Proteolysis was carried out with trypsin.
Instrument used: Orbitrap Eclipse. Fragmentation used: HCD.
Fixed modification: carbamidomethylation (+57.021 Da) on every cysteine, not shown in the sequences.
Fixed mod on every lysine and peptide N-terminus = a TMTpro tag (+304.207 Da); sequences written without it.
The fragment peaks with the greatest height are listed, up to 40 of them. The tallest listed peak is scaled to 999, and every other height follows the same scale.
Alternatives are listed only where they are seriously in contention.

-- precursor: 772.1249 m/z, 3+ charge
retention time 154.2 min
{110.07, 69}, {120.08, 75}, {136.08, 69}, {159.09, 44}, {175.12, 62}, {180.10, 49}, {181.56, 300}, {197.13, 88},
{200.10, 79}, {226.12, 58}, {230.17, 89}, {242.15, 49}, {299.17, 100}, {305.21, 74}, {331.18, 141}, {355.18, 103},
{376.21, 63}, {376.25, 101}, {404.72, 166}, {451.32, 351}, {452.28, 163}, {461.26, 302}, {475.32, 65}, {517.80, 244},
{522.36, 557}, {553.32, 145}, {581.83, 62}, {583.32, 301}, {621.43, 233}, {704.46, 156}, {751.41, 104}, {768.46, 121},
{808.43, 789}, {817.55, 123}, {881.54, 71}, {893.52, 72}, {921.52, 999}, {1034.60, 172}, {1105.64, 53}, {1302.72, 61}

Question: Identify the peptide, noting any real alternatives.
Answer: FMPAGLIAGASLLM[Oxidation]VAK
Probability correct: 99%

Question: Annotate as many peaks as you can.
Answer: 451.32: y1; 522.36: y2; 621.43: y3; 768.46: y4; 881.54: y5; 452.28: b1; 583.32: b2; 751.41: b4; 808.43: b5; 921.52: b6; 1034.60: b7; 1105.64: b8; 704.46: y4-CH4SO; 817.55: y5-CH4SO; 1302.72: b11-H2O; 893.52: a6; 200.10: int AGA; 226.12: int PAG; 242.15: int AGL; 120.08: F immonium; 305.21: tag ion

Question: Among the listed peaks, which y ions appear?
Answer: y1, y2, y3, y4 and y5.

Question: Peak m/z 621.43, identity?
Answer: Identity of m/z 621.43: y3 - the last 3 residues (VAK), charge 1+.

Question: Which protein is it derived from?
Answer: Transmembrane protein 14C (TMEM14C, Q9P0S9), residues 86 to 102.

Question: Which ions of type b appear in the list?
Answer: b1, b2, b4, b5, b6, b7 and b8.